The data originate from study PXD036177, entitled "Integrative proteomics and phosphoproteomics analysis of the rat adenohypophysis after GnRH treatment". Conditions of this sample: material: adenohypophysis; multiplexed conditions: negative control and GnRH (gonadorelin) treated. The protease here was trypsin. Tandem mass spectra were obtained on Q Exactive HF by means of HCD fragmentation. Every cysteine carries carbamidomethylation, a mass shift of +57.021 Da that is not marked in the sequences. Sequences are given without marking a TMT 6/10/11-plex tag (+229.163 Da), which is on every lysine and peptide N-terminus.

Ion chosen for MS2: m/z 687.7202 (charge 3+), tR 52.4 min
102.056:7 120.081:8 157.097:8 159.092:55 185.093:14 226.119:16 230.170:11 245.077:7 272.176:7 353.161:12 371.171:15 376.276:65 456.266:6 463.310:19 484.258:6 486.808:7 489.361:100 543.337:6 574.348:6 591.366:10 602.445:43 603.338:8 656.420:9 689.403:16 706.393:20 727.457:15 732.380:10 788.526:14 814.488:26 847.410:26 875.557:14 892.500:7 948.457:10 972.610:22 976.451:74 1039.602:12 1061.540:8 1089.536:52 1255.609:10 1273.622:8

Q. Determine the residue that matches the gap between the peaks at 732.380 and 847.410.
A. Spacing 115.030 -> aspartate (D), residue mass 115.027.

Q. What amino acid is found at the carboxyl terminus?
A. K (lysine).

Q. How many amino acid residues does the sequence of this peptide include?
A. It contains 13 residues.

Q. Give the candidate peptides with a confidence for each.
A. LMEEDELPSWIIK - firm

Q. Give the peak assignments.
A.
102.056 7 imm E
120.081 8 n/a
157.097 8 int PS-CO
159.092 55 imm W
185.093 14 int PS
226.119 16 n/a
230.170 11 intact tag
245.077 7 int ED
272.176 7 n/a
353.161 12 int PSW-H2O
371.171 15 int PSW
376.276 65 y1+
456.266 6 n/a
463.310 19 n/a
484.258 6 int LPSW
486.808 7 y6++
489.361 100 y2+
543.337 6 n/a
574.348 6 n/a
591.366 10 n/a
602.445 43 y3+
603.338 8 b3+
656.420 9 n/a
689.403 16 n/a
706.393 20 n/a
727.457 15 n/a
732.380 10 b4+
788.526 14 y4+
814.488 26 n/a
847.410 26 b5+
875.557 14 y5+
892.500 7 n/a
948.457 10 a6+
972.610 22 y6+
976.451 74 b6+
1039.602 12 n/a
1061.540 8 a7+
1089.536 52 b7+
1255.609 10 b9-H2O+
1273.622 8 b9+
Probable second peptide in the scan: LEALASPQIVAAFTSQSVDQSK, charge 4, m/z 687.89; its peaks: 463.310 y2+ | 543.337 b3+ | 591.366 y3+ | 656.420 b4+ | 706.393 y4+ | 727.457 b5+ | 814.488 b6+ | 892.500 y6+ | 1039.602 b8+